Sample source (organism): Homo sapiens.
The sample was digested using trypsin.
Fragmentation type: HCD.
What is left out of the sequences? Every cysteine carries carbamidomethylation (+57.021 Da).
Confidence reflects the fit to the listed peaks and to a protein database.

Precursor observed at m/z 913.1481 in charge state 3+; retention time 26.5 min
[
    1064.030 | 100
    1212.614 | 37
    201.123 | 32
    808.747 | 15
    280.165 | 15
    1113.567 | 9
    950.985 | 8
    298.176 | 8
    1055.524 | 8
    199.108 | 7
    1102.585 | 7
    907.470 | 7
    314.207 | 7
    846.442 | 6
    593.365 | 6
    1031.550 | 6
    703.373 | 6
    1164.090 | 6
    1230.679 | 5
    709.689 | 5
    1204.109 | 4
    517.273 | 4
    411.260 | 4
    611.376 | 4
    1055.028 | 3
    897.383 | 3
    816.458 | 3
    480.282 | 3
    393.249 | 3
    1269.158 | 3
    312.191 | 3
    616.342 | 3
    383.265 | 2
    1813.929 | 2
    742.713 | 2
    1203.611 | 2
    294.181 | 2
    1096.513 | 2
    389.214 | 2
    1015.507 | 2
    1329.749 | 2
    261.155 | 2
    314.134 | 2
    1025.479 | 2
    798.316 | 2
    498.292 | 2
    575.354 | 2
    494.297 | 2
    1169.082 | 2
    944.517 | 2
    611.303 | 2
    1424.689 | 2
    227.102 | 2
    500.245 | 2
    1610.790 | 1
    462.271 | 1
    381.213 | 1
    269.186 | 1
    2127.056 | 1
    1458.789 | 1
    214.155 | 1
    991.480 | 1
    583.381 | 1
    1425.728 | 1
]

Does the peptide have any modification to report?
No, none to report.

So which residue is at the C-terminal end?
Lysine [K].

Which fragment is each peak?
261.16 -> y2 +NK, 389.21 -> y3 +Q, 517.27 -> y4 +Q, 616.34 -> y5 +V, 703.37 -> y6 +S, 816.46 -> y7 +L, 944.52 -> y8 +Q, 1031.55 -> y9 +S, 1102.59 -> y10 +A, 1230.68 -> y11 +K, 1329.75 -> y12 +V, 1458.79 -> y13 +E, 1813.93 -> y16 +PEE, 907.47 -> y16 2+, 950.99 -> y17 2+ +S, 1015.51 -> y18 2+ +E, 2127.06 -> y19 +P, 1064.03 -> y19 2+, 1113.57 -> y20 2+ +V, 1164.09 -> y21 2+ +T, 1212.61 -> y22 2+ +P, 808.75 -> y22 3+, 1269.16 -> y23 2+ +L, 846.44 -> y23 3+, 201.12 -> b2 +TV, 314.21 -> b3 +L, 411.26 -> b4 +P, 611.38 -> b6 +TV, 500.25 -> y4-NH3, 1055.03 -> y19-H2O 2+, 1055.52 -> y19-NH3 2+, 1203.61 -> y22-H2O 2+, 1204.11 -> y22-NH3 2+, 393.25 -> b4-H2O, 494.30 -> b5-H2O, 593.37 -> b6-H2O, 383.27 -> a4, 583.38 -> a6, 199.11 -> int PT, 227.10 -> int PE, 280.17 -> int PTV-H2O, 294.18 -> int LPT-H2O, 298.18 -> int PTV, 312.19 -> int LPT, 314.13 -> int PES, 611.30 -> int PTVPES

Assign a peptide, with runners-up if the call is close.
* TVLPTVPESPEEEVKASQLSVQQNK (confident)